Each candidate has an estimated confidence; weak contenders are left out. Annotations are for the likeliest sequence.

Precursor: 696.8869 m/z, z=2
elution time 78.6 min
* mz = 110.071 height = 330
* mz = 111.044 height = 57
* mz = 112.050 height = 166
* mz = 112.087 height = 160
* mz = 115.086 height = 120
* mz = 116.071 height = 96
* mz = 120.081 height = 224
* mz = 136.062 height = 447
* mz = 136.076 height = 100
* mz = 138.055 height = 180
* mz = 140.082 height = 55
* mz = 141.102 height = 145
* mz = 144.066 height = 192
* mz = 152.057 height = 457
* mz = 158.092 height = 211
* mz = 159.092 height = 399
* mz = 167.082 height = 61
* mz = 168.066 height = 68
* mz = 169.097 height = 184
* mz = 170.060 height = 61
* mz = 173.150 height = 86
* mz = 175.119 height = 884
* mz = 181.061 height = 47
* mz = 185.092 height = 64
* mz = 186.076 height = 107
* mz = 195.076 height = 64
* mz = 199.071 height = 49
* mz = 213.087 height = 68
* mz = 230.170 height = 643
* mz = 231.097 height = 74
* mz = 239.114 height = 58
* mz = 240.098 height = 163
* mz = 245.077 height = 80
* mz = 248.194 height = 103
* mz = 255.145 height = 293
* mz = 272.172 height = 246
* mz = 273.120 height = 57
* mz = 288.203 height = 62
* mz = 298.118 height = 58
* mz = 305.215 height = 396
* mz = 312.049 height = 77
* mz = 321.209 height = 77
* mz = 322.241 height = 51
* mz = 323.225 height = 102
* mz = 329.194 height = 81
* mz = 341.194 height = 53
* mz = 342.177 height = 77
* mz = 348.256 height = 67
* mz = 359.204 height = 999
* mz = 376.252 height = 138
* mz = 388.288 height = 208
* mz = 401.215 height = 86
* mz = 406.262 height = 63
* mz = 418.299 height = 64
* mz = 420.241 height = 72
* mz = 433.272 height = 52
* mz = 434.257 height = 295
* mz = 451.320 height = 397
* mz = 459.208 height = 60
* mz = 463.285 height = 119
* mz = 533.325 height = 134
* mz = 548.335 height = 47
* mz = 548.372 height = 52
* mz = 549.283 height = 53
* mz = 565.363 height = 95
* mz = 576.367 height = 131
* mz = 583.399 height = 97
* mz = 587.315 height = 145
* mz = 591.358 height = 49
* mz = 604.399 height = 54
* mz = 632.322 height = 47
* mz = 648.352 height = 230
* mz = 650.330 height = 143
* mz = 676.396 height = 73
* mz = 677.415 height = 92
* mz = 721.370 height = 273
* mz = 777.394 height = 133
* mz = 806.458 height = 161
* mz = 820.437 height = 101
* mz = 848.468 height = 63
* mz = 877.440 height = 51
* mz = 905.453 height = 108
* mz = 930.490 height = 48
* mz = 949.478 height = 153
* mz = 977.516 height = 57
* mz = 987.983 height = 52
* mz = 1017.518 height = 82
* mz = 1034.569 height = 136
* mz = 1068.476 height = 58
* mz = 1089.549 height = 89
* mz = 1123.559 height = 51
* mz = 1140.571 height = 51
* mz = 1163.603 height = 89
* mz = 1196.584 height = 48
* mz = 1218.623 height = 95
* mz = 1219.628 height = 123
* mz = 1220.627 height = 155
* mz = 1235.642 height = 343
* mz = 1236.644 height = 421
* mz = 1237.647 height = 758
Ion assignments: y1+ +R = 175.119; y2+ +P = 272.172; y3+ +S = 359.204; y5+ +LD = 587.315; y8+ +LTE = 930.490; y9+ +S = 1017.518; b1+ +[TMTpro]-A = 376.252; b2+ +S = 463.285; b3+ +L = 576.367; b4+ +T = 677.415; b5+ +E = 806.458; b7+ +LD = 1034.569; y1-NH3+ = 158.092; y2-NH3+ = 255.145; y3-H2O+ = 341.194; y3-NH3+ = 342.177; a1+ = 348.256; a3+ = 548.372; internal TELD = 459.208; immonium R-NH3 = 112.087; cleaved tag = 305.215
Suggested sequence: [TMTpro]-ASLTELDSPR 99%
Molecular formula: C53[13C]7H102N14[15N]2O21
Share of listed intensity explained: 29%
Backbone bonds with an ion: 8 of 9
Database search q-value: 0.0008
Source protein: Cell cycle checkpoint protein RAD17 (RAD17, O75943)
Organism: Homo sapiens
Neutral mass: 1391.759 Da

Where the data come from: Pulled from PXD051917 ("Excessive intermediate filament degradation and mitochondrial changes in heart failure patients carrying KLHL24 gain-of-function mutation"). Taxonomy: Homo sapiens. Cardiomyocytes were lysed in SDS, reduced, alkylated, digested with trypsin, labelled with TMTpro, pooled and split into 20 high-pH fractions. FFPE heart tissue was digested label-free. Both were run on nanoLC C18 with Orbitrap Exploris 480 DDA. Protein cleavage by trypsin. Spectra from Orbitrap Exploris 480, fragmentation method HCD.